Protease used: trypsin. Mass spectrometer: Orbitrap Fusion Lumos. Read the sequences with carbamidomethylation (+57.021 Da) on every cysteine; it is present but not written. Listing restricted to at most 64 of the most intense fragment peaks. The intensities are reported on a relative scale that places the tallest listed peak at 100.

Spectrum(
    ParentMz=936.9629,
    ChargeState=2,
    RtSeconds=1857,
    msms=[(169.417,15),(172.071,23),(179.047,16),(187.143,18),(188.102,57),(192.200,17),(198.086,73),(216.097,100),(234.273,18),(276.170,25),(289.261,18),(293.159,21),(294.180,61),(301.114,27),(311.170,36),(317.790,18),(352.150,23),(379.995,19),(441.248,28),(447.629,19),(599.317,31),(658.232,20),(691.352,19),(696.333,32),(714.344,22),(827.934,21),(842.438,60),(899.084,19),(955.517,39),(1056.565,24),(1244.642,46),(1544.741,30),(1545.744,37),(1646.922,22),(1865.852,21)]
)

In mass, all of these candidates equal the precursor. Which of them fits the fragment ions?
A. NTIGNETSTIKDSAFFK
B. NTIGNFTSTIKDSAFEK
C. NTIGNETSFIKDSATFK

Chosen: A (NTIGNETSTIKDSAFFK).

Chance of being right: 0.99
Interpreted peaks:
| m/z | ion |
|---|---|
| 172.071 | int. GN |
| 188.102 | a(2) |
| 198.086 | b(2)-H2O |
| 216.097 | b(2) |
| 276.170 | y(2)-H2O |
| 294.180 | y(2) |
| 301.114 | int. GNE |
| 311.170 | b(3)-H2O |
| 441.248 | y(3) |
| 599.317 | y(5) |
| 696.333 | y(6)-H2O |
| 714.344 | y(6) |
| 842.438 | y(7) |
| 955.517 | y(8) |
| 1056.565 | y(9) |
| 1244.642 | y(11) |
| 1544.741 | y(14) |
| 1545.744 | y(14) isotope |